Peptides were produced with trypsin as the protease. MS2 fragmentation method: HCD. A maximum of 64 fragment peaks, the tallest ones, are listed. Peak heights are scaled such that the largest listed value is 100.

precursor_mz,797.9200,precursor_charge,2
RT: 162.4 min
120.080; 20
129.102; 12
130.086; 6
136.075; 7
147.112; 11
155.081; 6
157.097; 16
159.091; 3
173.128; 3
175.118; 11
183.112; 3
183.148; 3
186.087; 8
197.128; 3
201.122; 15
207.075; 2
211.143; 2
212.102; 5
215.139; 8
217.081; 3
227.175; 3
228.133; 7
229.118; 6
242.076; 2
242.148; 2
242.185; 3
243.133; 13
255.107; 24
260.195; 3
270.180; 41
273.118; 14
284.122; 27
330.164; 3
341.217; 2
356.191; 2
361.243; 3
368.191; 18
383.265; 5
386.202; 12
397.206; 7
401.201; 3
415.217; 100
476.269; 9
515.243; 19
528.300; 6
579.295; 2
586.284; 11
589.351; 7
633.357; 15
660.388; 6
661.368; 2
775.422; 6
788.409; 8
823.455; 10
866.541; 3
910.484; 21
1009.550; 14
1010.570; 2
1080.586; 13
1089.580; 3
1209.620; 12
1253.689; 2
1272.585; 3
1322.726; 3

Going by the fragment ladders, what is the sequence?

Given a precursor m/z of 797.9200 and a charge of 2+, the neutral mass equals 1593.825 Da.

y ladder (C-terminus first), start = water + proton (19.018):
y1 147.112: +128.094 = K
y2 260.195: +113.083 = L/I
y3 361.243: +101.048 = T
y4 476.269: +115.026 = D
y5 589.351: +113.082 = L/I
y6 660.388: +71.037 = A
y7 823.455: +163.067 = Y
y8 910.484: +87.029 = S
y9 1009.550: +99.066 = V
y10 1080.586: +71.036 = A
y11 1209.620: +129.034 = E
Going from the last y ion to the whole peptide (MH+): 385.21 = an unassigned stretch

Starting from a proton (1.007), the b series reads from the N-terminus:
b2 186.087: +185.080 = possibly A + N, or G + Q
b3 273.118: +87.031 = S
b4 386.202: +113.084 = L/I
b5 515.243: +129.041 = E
b6 586.284: +71.041 = A

Reading, N- to C-terminus: [gap 185.080]SLEAVSYALDTLK (unresolved stretches are given as masses). Read L as L or I.

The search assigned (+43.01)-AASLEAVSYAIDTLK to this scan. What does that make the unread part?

- (+43.01)-AA: calculated 185.080, observed 185.080
The whole peptide comes to 1593.825 Da, against 1593.825 measured.

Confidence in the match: 99%
Fragment assignments:
y1: 147.112
y2: 260.195
y3: 361.243
y4: 476.269
y5: 589.351
y6: 660.388
y7: 823.455
y8: 910.484
y9: 1009.550
y10: 1080.586
y11: 1209.620
y12: 1322.726
b2: 186.087
b3: 273.118
b4: 386.202
b5: 515.243
b6: 586.284
y1-H2O: 129.102
y1-NH3: 130.086
y2-H2O: 242.185
b3-H2O: 255.107
b4-H2O: 368.191
internal-SLE: 330.164
internal-ASLE: 401.201
imm. Y: 136.075